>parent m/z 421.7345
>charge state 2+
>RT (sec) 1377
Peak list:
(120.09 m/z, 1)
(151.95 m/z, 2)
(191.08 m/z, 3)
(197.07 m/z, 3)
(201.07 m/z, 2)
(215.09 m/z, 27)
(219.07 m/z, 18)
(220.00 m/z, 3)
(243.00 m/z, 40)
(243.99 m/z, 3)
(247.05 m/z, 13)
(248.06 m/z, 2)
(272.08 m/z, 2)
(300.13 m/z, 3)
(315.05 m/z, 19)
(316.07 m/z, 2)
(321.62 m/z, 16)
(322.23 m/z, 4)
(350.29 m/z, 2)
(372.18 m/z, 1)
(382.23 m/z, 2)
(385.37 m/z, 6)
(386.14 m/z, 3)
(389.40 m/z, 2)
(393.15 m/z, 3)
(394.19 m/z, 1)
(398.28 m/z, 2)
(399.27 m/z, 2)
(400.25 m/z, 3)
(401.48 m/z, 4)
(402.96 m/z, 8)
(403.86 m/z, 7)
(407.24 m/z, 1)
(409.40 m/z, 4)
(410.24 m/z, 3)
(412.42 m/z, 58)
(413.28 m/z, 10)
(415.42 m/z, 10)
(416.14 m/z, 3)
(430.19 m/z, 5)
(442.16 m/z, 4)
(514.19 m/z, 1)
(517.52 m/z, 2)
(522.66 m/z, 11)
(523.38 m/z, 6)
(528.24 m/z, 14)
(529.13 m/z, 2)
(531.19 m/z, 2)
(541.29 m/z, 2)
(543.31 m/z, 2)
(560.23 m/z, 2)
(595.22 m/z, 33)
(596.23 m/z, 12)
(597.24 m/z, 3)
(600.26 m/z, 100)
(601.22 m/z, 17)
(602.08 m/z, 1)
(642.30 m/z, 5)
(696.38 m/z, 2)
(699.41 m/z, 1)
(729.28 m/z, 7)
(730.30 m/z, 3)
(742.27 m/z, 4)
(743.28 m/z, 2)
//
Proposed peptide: LEGIDPAK (0.99)
PTMs: none; Calculated mass: 841.4545 Da; Error: -0.1 ppm; Bond coverage: 5 of 7; Precursor neutral mass: 841.454 Da; Peptide ends: one end was not made by the enzyme; Order not fixed by the main ion series: P6-K8
Peak labels:
215.09	a2
243.00	b2
300.13	b3
315.05	y3
412.42	p-H2O^2+
430.19	y4
528.24	b5
529.13	b5 isotope
543.31	y5
600.26	y6
601.22	y6 isotope
729.28	y7
730.30	y7 isotope

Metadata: Sample conditions: run type: standard; material: synthetic tryptic peptide pool. The measurements used Orbitrap Fusion ETD as the mass spectrometer and CID for fragmentation. Expect fragment mass errors of up to 0.5 m/z. No biological sample was used; the peptides were synthesised.